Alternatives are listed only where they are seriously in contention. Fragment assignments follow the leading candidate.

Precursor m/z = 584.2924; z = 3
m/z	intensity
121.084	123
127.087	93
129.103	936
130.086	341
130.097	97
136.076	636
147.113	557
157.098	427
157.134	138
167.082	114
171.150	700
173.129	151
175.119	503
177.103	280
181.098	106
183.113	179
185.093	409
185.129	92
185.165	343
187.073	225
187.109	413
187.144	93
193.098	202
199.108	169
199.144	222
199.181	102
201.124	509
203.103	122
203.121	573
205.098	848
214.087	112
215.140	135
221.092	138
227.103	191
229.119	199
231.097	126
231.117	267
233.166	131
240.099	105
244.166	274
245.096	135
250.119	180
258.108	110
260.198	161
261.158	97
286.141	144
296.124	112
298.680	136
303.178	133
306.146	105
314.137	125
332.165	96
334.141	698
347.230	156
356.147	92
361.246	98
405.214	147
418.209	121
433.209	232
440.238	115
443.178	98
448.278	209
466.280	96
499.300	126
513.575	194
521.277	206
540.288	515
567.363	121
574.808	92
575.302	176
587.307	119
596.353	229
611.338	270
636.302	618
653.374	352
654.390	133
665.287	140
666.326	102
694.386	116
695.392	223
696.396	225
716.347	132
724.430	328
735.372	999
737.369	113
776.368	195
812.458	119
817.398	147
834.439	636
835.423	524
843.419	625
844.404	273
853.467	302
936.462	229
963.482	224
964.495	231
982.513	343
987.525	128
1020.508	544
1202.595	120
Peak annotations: 175.119 y1 +R; 303.178 y2 +Q; 440.238 y3 +H; 587.307 y4 +F; 716.347 y5 +E; 817.398 y6 +T; 513.575 y13+++; 185.165 a2
Match: LVPM[Oxidation]GFTTATEFHQR
Probability correct: 90%
Molecular formula: C78H119N21O23S | Calculated mass: 1749.8508 Da | Precursor error: +2.6 ppm | Matched intensity: 7% | Cleavages seen: 7 of 14 | Taxon: Mus musculus | Measured neutral mass: 1749.855 Da | Order taken from the database: L1-V2, P3-A9
Likely interfering peptide: LTIHAPPQELGPPVQR (3+, m/z 585.00): 215.140 b2; 499.300 y4; 596.353 y5; 653.374 y6; 987.525 b9

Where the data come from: This one is from Mus musculus. The protease here was trypsin. Spectra were acquired by HCD fragmentation; the instrument was Q Exactive Plus.